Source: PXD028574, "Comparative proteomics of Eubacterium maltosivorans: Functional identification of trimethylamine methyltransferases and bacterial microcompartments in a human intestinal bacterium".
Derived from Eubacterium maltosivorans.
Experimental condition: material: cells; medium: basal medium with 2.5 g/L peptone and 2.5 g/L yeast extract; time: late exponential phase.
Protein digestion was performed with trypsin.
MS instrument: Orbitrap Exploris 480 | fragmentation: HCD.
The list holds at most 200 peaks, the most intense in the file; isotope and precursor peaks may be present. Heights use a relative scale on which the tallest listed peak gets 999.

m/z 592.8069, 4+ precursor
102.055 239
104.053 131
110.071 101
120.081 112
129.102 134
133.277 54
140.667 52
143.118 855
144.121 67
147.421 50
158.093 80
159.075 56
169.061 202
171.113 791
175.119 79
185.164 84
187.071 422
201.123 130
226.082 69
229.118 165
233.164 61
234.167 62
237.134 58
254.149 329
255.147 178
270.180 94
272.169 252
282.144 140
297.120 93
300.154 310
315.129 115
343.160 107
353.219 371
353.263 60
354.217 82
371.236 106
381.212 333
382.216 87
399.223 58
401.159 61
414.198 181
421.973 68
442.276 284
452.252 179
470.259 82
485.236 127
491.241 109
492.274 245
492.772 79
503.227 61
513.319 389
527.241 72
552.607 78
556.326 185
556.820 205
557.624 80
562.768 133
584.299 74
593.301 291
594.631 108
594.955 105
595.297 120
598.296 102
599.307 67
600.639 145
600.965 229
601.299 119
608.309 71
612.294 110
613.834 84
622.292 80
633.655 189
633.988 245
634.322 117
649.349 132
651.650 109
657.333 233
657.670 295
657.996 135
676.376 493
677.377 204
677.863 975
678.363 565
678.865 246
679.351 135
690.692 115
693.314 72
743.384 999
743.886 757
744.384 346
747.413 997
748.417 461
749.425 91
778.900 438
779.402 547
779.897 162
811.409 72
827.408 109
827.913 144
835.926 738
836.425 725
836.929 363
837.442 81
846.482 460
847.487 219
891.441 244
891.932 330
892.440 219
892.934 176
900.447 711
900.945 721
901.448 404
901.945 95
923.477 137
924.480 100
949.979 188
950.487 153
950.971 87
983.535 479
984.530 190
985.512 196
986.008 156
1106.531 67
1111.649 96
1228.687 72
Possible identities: {"EGIVAVENAMGADKHVAYAAVPR": "99%"}
Molecular formula: C103H166N30O32S; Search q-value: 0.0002; From protein: Dihydrolipoyl dehydrogenase (lpdA, A0A4P9CBA1); Observed mass: 2367.198 Da; Stretches of unproven order: E1-G2
Assignments:
ion	m/z
a1	102.055
imm M	104.053
imm H	110.071
internal GI-CO	143.118
internal GI-CO isotope	144.121
y1-NH3	158.093
a2	159.075
b2-H2O	169.061
internal GI	171.113
y1	175.119
b2	187.071
internal VE-CO	201.123
internal VE	229.118
internal HV	237.134
y2-NH3	255.147
internal GIV	270.180
y2	272.169
b3-H2O	282.144
internal ENA-H2O	297.120
b3	300.154
internal ENA	315.129
internal VEN	343.160
y3-NH3	354.217
y3	371.236
b4-H2O	381.212
b4-H2O isotope	382.216
b4	399.223
internal AVEN	414.198
y4	442.276
y13+++	452.252
b5	470.259
y9++	492.274
y9++ isotope	492.772
y5	513.319
y10++	556.326
y16+++	557.624
y17+++	600.639
y11++	613.834
y18+++	633.655
y18+++ isotope	633.988
y18+++ 2nd isotope	634.322
y12++	649.349
y19+++	657.333
y19+++ isotope	657.670
y6	676.376
y6 isotope	677.377
y13++	677.863
y13++ isotope	678.363
y13++ 2nd isotope	678.865
y14++	743.384
y14++ isotope	743.886
y14++ 2nd isotope	744.384
y7	747.413
y7 isotope	748.417
y7 2nd isotope	749.425
y15++	778.900
y15++ isotope	779.402
y15++ 2nd isotope	779.897
b16++	811.409
y16-NH3++	827.408
y16-NH3++ isotope	827.913
y16++	835.926
y16++ isotope	836.425
y16++ 2nd isotope	836.929
y8	846.482
y8 isotope	847.487
y17-H2O++	891.441
y17-NH3++	891.932
y17-NH3++ isotope	892.440
y17-NH3++ 2nd isotope	892.934
y17++	900.447
y17++ isotope	900.945
y17++ 2nd isotope	901.448
y17++ 3rd isotope	901.945
y18++	949.979
y18++ isotope	950.487
y9	983.535
y9 isotope	984.530
y19++	985.512
y19++ isotope	986.008
y10	1111.649